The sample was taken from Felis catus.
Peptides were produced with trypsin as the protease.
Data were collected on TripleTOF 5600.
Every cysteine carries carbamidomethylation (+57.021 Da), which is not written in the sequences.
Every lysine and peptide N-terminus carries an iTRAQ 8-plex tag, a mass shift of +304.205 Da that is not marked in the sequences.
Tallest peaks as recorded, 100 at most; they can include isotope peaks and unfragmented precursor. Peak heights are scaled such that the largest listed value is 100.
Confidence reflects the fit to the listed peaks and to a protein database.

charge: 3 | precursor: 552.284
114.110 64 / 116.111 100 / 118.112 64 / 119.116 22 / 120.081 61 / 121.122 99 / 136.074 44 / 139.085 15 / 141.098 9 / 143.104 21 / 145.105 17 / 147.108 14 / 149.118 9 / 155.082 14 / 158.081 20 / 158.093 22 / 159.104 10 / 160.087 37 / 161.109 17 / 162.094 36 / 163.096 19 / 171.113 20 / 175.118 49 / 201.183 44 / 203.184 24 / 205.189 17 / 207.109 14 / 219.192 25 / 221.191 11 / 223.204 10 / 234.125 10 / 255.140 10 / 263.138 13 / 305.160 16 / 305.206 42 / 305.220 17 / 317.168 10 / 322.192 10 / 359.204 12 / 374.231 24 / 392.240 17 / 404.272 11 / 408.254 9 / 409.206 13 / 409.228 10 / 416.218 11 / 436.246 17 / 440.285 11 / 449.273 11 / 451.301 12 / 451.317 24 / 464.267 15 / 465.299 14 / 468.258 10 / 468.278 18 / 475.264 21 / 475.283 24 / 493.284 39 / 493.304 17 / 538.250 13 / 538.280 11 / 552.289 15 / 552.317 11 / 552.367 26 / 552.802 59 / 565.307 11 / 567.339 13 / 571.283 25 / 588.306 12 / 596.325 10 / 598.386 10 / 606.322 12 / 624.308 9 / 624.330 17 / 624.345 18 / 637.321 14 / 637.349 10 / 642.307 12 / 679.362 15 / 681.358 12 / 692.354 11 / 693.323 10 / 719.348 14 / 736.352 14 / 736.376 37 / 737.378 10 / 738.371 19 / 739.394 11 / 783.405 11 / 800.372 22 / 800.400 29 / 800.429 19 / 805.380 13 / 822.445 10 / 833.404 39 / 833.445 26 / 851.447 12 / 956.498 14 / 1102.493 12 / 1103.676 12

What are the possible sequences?
STMPTPGNTAAFR
ID confidence: secure

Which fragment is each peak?
ion	m/z
tag reporter	116.111
tag reporter	121.122
tag reporter	118.112
tag reporter	114.110
y1	175.118
b2	493.284
y7	736.376
b2-H2O	475.283
y1-NH3	158.093
tag reporter	119.116
b1	392.240
b3	624.330
y2-NH3	305.160
precursor^3	552.289
y4	464.267
y6	679.362
y7-NH3	719.348
a2	465.299
b3-H2O	606.322
y5	565.307
y7+i	737.378
b5	822.445
y2	322.192

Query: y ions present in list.
y1, y2, y4, y5, y6 and y7.

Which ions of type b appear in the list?
b1, b2, b3 and b5.

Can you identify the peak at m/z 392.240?
The signal at m/z 392.240 corresponds to b1, namely the first residue (S), charge 1+.

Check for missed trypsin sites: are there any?
It has none.